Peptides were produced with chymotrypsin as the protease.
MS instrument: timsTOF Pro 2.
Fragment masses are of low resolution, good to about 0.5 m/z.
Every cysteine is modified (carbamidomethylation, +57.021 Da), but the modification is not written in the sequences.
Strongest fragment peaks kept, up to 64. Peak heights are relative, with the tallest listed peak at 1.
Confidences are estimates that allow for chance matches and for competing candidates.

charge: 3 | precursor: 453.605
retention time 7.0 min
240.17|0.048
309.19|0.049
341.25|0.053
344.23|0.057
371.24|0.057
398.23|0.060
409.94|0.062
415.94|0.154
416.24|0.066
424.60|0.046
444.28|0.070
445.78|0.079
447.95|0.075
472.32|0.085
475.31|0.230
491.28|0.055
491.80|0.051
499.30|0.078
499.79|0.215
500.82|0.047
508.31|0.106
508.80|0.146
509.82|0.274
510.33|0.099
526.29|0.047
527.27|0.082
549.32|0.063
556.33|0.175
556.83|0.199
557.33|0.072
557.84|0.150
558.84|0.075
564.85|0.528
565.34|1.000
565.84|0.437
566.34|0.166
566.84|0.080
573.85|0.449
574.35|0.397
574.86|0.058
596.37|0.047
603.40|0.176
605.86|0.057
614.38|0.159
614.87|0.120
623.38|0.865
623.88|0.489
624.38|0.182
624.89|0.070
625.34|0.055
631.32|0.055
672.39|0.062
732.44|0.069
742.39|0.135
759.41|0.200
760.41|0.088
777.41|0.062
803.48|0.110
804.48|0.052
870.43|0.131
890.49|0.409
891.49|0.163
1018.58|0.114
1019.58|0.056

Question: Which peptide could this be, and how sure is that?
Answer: LVQKSAEKSQKL (confident, 99%)

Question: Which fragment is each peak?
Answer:
m/z 475.31: y4
m/z 603.40: y5
m/z 732.44: y6
m/z 803.48: y7
m/z 890.49: y8
m/z 445.78: y8 2+
m/z 1018.58: y9
m/z 509.82: y9 2+
m/z 573.85: y10 2+
m/z 623.38: y11 2+
m/z 415.94: y11 3+
m/z 341.25: b3
m/z 556.33: b5
m/z 371.24: y3-NH3
m/z 564.85: y10-H2O 2+
m/z 614.38: b11 2+ or y11-H2O 2+
m/z 804.48: y7 M+1
m/z 891.49: y8 M+1
m/z 1019.58: y9 M+1